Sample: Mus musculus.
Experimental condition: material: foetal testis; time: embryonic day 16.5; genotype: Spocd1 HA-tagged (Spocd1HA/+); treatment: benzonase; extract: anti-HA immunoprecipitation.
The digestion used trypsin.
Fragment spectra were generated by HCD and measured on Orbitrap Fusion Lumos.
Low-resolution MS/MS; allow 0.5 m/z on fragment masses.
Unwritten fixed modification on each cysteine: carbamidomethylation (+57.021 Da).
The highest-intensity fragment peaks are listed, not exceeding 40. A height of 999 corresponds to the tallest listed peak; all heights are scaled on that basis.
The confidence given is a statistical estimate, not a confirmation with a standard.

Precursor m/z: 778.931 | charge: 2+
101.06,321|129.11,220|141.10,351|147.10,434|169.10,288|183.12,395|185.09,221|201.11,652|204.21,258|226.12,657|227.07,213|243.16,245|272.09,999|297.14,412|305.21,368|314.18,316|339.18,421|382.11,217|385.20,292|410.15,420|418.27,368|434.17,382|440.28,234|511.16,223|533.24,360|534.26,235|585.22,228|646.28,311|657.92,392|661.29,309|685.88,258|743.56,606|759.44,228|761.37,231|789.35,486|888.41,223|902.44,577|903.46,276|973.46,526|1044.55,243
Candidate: APQLTSAELIDLTGK (prob. 99%)
Modifications: none
Monoisotopic mass: 1555.8457 Da
Explained intensity: 37%
Cleavages seen: 13 of 14
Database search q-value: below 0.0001
Source protein: Alpha-fetoprotein (Afp, P02772)
Organism: Mus musculus
Assignments: y14^2 at 743.56, y1 at 147.10, b4 at 410.15, b3 at 297.14, y3 at 305.21, y4 at 418.27, y5 at 533.24, a2 at 141.10, y6 at 646.28, b2 at 169.10, y13-18^2 at 685.88, y2 at 204.21, y7 at 759.44, y8 at 888.41, b5 at 511.16, y1-18 at 129.11